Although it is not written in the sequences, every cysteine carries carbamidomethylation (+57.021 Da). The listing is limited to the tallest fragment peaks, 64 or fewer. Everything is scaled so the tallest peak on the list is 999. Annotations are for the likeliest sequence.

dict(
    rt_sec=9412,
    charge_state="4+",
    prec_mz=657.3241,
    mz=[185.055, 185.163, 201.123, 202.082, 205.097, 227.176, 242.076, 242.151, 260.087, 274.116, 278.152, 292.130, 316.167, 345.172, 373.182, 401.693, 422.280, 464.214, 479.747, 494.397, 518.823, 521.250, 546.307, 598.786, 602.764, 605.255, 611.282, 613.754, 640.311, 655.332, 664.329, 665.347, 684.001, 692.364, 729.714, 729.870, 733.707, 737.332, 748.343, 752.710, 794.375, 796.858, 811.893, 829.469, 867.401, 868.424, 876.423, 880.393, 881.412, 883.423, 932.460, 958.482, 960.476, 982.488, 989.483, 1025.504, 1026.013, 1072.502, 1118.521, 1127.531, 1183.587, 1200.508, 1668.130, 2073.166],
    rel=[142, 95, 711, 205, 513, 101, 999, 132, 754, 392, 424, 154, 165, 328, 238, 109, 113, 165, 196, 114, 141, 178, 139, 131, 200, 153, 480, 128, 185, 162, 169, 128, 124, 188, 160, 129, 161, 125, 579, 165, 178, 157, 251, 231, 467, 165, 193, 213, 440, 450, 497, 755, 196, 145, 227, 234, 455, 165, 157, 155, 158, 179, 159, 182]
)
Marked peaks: y2 +MK 278.152 | y4 +GE 464.214 | y5 +F 611.282 | y6 +H 748.343 | y8 +PL 958.482 | y8^2 479.747 | y14^2 811.893 | y16^2 +IQ 932.460 | y18^2 +SV 1025.504 | y18^3 684.001 | b3 +GSD 260.087 | b13^2 664.329 | b17^2 883.423 | y15-NH3^2 867.401 | b3-H2O 242.076 | int(GF) 205.097 | int(IQ) 242.151 | int(GFS-H2O) 274.116 | int(GFS) 292.130 | y18^2 iso1 1026.013
Best match: GSDIGFSVIQAHDVQNPLHFGEMK, high
Modified residues: none | Elemental formula: C116H176N32O36S | Cleavages seen: 11 of 23 | Precursor neutral mass: 2625.267 Da | Order not shown by the fragments: G1-D3, I4-F6, S7-V8, I9-Q10, A11-D13, V14-N16, G21-E22, M23-K24

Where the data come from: Taxonomy: Homo sapiens. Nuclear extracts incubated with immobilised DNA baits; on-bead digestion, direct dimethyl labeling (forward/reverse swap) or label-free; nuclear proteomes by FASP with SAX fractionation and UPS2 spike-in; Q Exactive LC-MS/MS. Conditions of this sample: strain: K562; treatment: none (nuclear proteome); extract: nuclear extract, FASP digest; method: label-free, SAX fractionation; fraction: SAX pH 5. Fragmentation technique: HCD.